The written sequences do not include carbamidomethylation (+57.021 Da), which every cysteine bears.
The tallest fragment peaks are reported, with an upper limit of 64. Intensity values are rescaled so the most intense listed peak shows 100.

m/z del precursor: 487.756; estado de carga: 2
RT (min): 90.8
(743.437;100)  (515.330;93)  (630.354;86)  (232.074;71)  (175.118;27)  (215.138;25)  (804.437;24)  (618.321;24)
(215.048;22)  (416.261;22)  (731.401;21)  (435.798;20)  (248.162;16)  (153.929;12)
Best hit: ACLDVGLAR 99%
Bond coverage: 5 of 8
Residues the ladder does not order: A1-C2, G6-A8
Peak identities: 175.118 y1; 416.261 y4; 515.330 y5; 630.354 y6; 743.437 y7; 232.074 b2

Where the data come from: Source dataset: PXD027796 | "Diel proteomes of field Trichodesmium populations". Conditions of this sample: organism: Trichodesmium; material: colonies of mixed morphology; setting: open ocean surface, subtropical Atlantic; extract: SDS protein extract, tryptic digest. Protease used: trypsin. Spectrometer: Q Exactive HF.